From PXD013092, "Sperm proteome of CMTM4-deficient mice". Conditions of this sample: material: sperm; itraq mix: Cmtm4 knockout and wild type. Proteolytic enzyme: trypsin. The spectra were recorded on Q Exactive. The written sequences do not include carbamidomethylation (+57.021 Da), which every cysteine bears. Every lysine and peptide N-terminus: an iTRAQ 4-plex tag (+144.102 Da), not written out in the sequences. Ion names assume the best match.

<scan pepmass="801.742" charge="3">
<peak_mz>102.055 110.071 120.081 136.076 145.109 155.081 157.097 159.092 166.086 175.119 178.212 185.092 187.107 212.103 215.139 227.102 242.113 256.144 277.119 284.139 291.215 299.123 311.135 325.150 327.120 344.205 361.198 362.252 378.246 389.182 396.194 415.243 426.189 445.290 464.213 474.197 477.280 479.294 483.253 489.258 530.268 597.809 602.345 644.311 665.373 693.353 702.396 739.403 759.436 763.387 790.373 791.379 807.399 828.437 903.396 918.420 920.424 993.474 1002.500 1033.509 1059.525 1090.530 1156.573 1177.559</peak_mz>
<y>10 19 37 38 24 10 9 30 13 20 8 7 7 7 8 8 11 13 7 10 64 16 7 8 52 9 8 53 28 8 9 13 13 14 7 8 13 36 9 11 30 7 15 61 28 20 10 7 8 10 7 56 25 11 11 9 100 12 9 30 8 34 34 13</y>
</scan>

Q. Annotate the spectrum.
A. y1+ +K 291.215, y2+ +S 378.246, y3+ +T 479.294, y4+ +W 665.373, y5+ +Y 828.437, y7+ +SS 1002.500, y8+ +G 1059.525, y9+ +P 1156.573, b2+ +AQ 344.205, b3+ +A 415.243, b4+ +D 530.268, b5+ +N 644.311, b6+ +F 791.379, b7+ +E 920.424, b8+ +I 1033.509, b7-NH3+ 903.396, a6+ 763.387, internal PG 155.081, internal LT 215.139, internal PGS 242.113, internal FE 277.119, immonium E 102.055, immonium F 120.081, immonium Y 136.076, immonium W 159.092, intact tag 145.109

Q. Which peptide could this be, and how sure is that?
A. AQADNFEILTPGSSYWTSK
Certainty: 99%

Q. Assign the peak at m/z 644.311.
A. The signal at m/z 644.311 is annotated b5+: the first 5 residues (AQADN), charge 1+.

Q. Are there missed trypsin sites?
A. Count: 0.

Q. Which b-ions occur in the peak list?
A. b2, b3, b4, b5, b6, b7 and b8.

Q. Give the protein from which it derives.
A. long-chain-fatty-acid--CoA ligase (Acsbg3, Q08EE8), residues 35 to 53.